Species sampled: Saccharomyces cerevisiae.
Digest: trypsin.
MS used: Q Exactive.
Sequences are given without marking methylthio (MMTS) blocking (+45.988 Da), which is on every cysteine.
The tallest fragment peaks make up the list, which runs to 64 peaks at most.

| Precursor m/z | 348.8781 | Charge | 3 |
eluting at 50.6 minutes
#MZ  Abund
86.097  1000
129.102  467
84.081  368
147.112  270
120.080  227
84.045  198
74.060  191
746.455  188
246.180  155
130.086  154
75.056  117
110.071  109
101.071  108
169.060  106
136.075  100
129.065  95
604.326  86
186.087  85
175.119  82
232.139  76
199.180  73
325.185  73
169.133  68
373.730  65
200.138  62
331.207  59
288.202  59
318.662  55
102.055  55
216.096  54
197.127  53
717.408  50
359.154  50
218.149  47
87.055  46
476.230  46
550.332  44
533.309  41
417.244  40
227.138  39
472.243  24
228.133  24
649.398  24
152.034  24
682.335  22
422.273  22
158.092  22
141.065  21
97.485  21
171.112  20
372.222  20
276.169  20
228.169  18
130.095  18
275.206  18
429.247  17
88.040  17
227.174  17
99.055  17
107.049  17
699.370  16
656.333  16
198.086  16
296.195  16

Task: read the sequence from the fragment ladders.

The 3+ precursor at m/z 348.8781 corresponds to a neutral mass of 1043.612 Da.

y ions in order from the C-terminus, measured from water plus a proton (19.018):
y1 147.112: +128.094 = K
y2 275.206: +128.094 = K
y3 422.273: +147.067 = F
y4 550.332: +128.059 = Q
y5 649.398: +99.066 = V
y6 746.455: +97.057 = P
Taking the last y ion from MH+ leaves 298.16 = residues not identified by this step

That gives {298.16}PVQFKK; these steps do not settle the rest.

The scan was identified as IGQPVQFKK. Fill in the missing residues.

- IGQ: calculated 298.164, observed 298.16
The whole peptide comes to 1043.613 Da, against 1043.612 measured.

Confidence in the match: confident, 99%
Peak identities:
| m/z | ion |
|---|---|
| 147.112 | y1 |
| 74.060 | y1^2 |
| 275.206 | y2 |
| 422.273 | y3 |
| 550.332 | y4 |
| 649.398 | y5 |
| 746.455 | y6 |
| 373.730 | y6^2 |
| 171.112 | b2 |
| 129.102 | y1-H2O |
| 130.086 | y1-NH3 |
| 533.309 | y4-NH3 |
| 429.247 | y7-NH3^2 |
| 325.185 | int QPV |
| 84.045 | imm(Q-NH3) |
| 84.081 | imm(K-NH3) |
| 86.097 | imm(L/I) |
| 101.071 | imm(Q) |
| 120.080 | imm(F) |